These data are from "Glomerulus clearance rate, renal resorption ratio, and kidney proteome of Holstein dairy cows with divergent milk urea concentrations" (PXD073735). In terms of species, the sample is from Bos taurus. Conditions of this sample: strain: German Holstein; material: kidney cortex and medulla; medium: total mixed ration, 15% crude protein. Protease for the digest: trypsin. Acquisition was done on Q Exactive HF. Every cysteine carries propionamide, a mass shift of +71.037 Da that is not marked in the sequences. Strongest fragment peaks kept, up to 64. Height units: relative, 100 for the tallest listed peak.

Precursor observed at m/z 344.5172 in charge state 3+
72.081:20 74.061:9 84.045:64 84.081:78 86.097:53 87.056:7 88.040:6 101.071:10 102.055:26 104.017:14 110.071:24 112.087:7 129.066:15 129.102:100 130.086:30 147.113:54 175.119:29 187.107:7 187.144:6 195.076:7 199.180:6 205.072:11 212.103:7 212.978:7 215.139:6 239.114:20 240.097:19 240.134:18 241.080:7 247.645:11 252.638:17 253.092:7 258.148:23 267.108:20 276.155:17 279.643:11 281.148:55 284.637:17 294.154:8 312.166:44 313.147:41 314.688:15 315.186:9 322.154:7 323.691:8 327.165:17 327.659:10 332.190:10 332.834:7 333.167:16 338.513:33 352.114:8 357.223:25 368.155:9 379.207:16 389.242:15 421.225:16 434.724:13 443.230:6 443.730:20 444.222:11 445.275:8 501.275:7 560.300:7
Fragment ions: y1 (147.113), y1 2+ (74.061), y2 (276.155), y3 (389.242), y5 2+ (323.691), b5 2+ (322.154), y1-H2O (129.102), y1-NH3 (130.086), y2-H2O (258.148), y5-H2O 2+ (314.688), y6-H2O 2+ (379.207), y7-H2O 2+ (443.230), y7-NH3 2+ (443.730), b2-H2O (239.114), b2-NH3 (240.097), b3-H2O (368.155), b5-H2O 2+ (313.147), a1 (101.071), precursor-H2O 3+ (338.513), immonium E-H2O (84.045), immonium K-NH3 (84.081), immonium L/I (86.097), immonium E (102.055)
Leading candidate: QQEEKIEK (probable)
Molecular formula: C43H74N12O17 | Monoisotopic mass: 1030.5295 Da | Precursor mass error: +0.3 ppm | Matched intensity: 55% | Bonds covered: 4 of 7 | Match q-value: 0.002 | Protein: Tubulin-specific chaperone A (TBCA, P48427) | Location: 32-39 | Protein's organism: Bos taurus | Residues the ladder does not order: Q1-E3, E4-K5